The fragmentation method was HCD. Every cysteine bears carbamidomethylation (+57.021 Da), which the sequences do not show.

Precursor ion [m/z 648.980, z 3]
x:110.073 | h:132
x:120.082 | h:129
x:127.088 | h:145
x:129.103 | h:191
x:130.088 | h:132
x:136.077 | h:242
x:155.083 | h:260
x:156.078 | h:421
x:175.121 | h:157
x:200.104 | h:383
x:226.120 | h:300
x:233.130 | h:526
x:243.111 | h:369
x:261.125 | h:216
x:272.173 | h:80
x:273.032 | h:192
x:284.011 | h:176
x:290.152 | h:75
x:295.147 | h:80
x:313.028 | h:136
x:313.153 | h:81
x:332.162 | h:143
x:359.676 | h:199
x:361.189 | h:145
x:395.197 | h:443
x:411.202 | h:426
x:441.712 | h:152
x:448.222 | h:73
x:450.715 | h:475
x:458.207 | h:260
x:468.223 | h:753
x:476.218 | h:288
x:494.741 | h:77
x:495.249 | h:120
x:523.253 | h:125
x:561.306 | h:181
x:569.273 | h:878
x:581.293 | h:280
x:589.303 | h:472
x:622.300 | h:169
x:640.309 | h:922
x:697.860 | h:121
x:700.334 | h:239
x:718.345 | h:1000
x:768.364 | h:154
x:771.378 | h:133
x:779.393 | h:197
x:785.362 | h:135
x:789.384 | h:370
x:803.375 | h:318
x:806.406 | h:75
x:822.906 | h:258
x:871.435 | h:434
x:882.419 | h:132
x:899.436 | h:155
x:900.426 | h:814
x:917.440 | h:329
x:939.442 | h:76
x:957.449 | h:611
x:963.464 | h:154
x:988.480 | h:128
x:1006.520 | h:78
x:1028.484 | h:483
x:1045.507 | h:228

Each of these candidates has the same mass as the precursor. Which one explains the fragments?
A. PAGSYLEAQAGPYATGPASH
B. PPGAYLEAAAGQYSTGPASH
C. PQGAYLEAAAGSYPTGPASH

Answer: A (PAGSYLEAQAGPYATGPASH). Number of matched b and y ions: 20 for A, 5 for B and 6 for C.

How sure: 99%
Labelled peaks: {"y1": 156.078, "y2": 243.111, "y4": 411.202, "y5": 468.223, "y6": 569.273, "y7": 640.309, "y8": 803.375, "y9": 900.426, "y9^2": 450.715, "y10": 957.449, "y11": 1028.484, "b3": 226.120, "b4": 313.153, "b5": 476.218, "b6": 589.303, "b7": 718.345, "b8": 789.384, "b9": 917.440, "b10": 988.480, "b11": 1045.507, "y7-H2O": 622.300, "y8-H2O": 785.362, "y9-H2O": 882.419, "y9-H2O^2": 441.712, "y10-H2O": 939.442, "b5-H2O": 458.207, "b7-H2O": 700.334, "b8-H2O": 771.378, "b9-H2O": 899.436, "a5": 448.222, "a6": 561.306, "int. GP-CO": 127.088, "int. GP": 155.083, "int. AQ": 200.104, "int. PY-CO": 233.130, "int. PY": 261.125, "int. PYA": 332.162, "imm(H)": 110.073, "imm(Y)": 136.077}